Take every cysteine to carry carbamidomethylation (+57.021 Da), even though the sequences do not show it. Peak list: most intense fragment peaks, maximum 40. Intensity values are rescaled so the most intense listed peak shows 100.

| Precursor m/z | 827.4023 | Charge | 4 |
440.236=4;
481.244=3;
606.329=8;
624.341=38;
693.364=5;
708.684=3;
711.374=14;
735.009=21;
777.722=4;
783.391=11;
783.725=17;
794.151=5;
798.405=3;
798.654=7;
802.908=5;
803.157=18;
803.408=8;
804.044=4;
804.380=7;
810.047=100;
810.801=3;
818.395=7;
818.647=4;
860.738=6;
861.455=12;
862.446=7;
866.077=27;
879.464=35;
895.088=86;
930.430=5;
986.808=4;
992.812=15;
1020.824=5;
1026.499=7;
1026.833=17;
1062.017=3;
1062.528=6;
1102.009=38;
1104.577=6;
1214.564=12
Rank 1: TQTPPVSPAPQPTEERLPSS(+79.97)PVYEDAASFK
Confidence: 0.40
Alternative assignments: TQTPPVSPAPQPTEERLPS(+79.97)SPVYEDAASFK (confidence 0.10)
Measured neutral mass: 3305.580 Da
Interpreted peaks (top candidate):
- y(8), 930.430
- y(19)++, 1102.009
- y(19)+++, 735.009
- y(21)++, 1214.564
- y(21)+++, 810.047
- y(23)+++, 866.077
- y(24)+++, 895.088
- y(27)+++, 992.812
- y(28)+++, 1026.499
- b(6), 624.341
- b(7), 711.374
- b(9), 879.464
- b(11), 1104.577
- b(6)-H2O, 606.329
- b(7)-H2O, 693.364
- b(9)-H2O, 861.455
- precursor-H3PO4++++, 802.908
- precursor-H3PO4++++ isotope, 803.157
- precursor-H3PO4++++ 2nd isotope, 803.408
- y(28)+++ isotope, 1026.833

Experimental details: The sample is from Homo sapiens. The sample: strain: HEK293F; material: purified mGlu3-beta-arrestin1-scFv30 protein complex; genotype: co-expression of FLAG-mGlu3, beta-arrestin1-scFv30 and GRK2; medium: SMM293-TII expression medium; time: 48 h post-transfection; extract: Fe-NTA phosphopeptide enrichment of tryptic digest. The peptides result from digestion with trypsin. Setup: Orbitrap Fusion, CID.